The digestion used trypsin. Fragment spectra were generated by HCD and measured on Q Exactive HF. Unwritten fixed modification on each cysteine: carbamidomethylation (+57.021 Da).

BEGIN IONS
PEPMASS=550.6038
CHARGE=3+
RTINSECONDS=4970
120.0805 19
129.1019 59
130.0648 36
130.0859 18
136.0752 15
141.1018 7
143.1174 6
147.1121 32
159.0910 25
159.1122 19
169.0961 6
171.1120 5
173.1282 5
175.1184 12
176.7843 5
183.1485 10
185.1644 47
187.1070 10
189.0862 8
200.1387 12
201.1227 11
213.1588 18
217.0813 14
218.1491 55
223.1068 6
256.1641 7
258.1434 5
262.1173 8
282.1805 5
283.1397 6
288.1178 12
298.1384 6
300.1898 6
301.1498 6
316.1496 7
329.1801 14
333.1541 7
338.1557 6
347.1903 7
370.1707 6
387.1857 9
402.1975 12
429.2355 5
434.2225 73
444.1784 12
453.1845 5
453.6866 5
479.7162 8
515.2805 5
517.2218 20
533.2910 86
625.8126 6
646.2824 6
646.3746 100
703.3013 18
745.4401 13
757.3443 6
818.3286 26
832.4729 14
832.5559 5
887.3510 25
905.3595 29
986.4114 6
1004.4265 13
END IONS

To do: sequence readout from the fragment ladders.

Precursor (3+) at m/z 550.6038: neutral mass 1648.790 Da.

With water plus a proton (19.018) as the starting point, the y ladder from the C-terminus reads:
y1 147.1121: +128.0943 = K
y2 218.1491: +71.0370 = A
y3 347.1903: +129.0412 = E
y4 434.2225: +87.0322 = S
y5 533.2910: +99.0685 = V
y6 646.3746: +113.0836 = L/I
y7 745.4401: +99.0655 = V
y8 832.4729: +87.0328 = S
Last y ion to whole peptide (MH+): 817.32 = unidentified residues

In the b series, reading runs from the N-terminus and begins at a proton (1.007):
b 301.1498: +300.1425 = unidentified residues
b 402.1975: +101.0477 = T
b 517.2218: +115.0243 = D
b 703.3013: +186.0795 = W
b 818.3286: +115.0273 = D
b 905.3595: +87.0309 = S
b 1004.4265: +99.0670 = V

From these steps alone: {300.1425}TDWDSVLVSEAK. L is written for L/I.

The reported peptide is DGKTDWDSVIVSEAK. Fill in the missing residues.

DGK weighs 300.143, for the gap of 300.1425.
Whole peptide: calculated 1648.794 Da, measured 1648.790.

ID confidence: 99%
Peak annotations:
129.1019	y1-H2O
130.0859	y1-NH3
147.1121	y1
159.0910	W immonium
159.1122	internal-SV-CO
169.0961	internal-SV-H2O
185.1644	internal-VI-CO
187.1070	internal-SV
189.0862	internal-TD-CO
200.1387	y2-H2O
201.1227	y2-NH3
213.1588	internal-VI
217.0813	internal-TD
218.1491	y2
258.1434	y5-H2O(2+)
282.1805	internal-SVI-H2O
283.1397	b3-H2O
288.1178	internal-SEA
298.1384	internal-VSE-H2O
300.1898	internal-SVI
301.1498	b3
316.1496	internal-VSE
329.1801	y3-H2O
347.1903	y3
387.1857	internal-VSEA
402.1975	b4
429.2355	internal-IVSE
434.2225	y4
444.1784	b8-H2O(2+)
453.1845	b8(2+)
453.6866	b8(2+) iso1
515.2805	y5-H2O
517.2218	b5
533.2910	y5
646.3746	y6
703.3013	b6
745.4401	y7
818.3286	b7
832.4729	y8
887.3510	b8-H2O
905.3595	b8
986.4114	b9-H2O
1004.4265	b9